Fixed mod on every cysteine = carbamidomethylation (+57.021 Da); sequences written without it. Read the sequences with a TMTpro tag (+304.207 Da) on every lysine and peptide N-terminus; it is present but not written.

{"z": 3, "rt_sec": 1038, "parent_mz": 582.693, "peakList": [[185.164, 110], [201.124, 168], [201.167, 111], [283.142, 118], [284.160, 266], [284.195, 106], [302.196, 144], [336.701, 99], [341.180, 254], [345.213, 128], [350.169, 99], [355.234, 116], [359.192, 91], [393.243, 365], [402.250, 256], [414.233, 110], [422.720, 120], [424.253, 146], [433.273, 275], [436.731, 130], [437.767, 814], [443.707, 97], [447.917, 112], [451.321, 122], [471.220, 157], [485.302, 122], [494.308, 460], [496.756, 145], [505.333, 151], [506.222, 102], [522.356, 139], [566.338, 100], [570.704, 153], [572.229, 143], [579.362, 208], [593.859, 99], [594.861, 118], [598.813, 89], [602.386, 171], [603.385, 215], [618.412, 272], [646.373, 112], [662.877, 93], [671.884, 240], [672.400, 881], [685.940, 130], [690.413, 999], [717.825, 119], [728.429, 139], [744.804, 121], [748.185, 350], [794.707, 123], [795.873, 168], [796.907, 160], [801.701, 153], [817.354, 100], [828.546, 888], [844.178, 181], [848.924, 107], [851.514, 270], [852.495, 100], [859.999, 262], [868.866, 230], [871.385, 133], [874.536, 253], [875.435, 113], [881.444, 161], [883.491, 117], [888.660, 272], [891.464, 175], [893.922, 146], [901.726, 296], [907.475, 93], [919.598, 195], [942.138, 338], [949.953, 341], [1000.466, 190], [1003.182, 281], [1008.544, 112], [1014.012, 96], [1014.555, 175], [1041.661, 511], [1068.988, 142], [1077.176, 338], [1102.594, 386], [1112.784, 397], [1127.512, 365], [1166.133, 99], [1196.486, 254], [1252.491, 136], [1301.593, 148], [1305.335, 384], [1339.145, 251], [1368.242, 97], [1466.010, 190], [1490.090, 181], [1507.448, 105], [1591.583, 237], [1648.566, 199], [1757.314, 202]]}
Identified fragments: y7+ 646.37, b2+ 433.27, b4+ 603.39, b5+ 690.41, b7+ 874.54, y2-H2O+ 201.12, y4-H2O+ 359.19, b5-H2O+ 672.40
Leading candidate: GALGSIALLGLVGTTV
P(correct): 90%
Alternatives: none in contention
Modified residues: only the fixed ones | Species: Homo sapiens | Precursor neutral mass: 1745.057 Da | Peptide ends: one end was not made by the enzyme | Residues the ladder does not order: G1-A2, L3-G4, I6-A7, G10-V16

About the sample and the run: Origin (species): Homo sapiens. Experimental condition: run type: fraction series; material: spinal cord tissue; extract: high-pH reversed-phase peptide fraction; fraction: 43. The peptides come from proteins digested with trypsin. Acquired on Orbitrap Astral with HCD.